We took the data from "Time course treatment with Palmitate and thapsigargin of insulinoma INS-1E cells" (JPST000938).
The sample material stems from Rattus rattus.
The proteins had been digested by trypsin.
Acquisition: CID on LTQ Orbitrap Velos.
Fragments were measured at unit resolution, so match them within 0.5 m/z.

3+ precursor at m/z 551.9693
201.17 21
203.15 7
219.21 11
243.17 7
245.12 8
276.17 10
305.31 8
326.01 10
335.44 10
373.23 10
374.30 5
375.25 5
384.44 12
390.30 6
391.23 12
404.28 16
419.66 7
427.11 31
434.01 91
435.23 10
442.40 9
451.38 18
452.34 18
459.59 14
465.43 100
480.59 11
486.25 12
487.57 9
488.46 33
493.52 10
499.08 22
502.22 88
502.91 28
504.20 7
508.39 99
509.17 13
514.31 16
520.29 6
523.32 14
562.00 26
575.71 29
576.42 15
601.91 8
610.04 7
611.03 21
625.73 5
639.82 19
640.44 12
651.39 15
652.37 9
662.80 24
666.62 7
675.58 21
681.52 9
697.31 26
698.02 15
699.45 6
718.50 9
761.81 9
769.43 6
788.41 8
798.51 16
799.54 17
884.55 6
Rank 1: (itraq8)-EK(itraq8)HFQDEL
Certainty: confident
Molecular formula: C60[13C]14H116N18[15N]2O22 | Bonds covered: 7 of 7
Interpreted peaks: 243.17 y_2-H2O | 427.11 b_5³⁺ | 434.01 b_2²⁺ or b_1 | 465.43 b_6³⁺ | 502.22 b_3²⁺ | 504.20 y_4 | 508.39 b_7³⁺ | 575.71 b_4²⁺ | 601.91 y_7-H2O²⁺ | 611.03 y_7²⁺ | 639.82 b_5²⁺ | 651.39 y_5 | 652.37 y_5+i | 697.31 b_6²⁺ | 761.81 b_7²⁺ | 788.41 y_6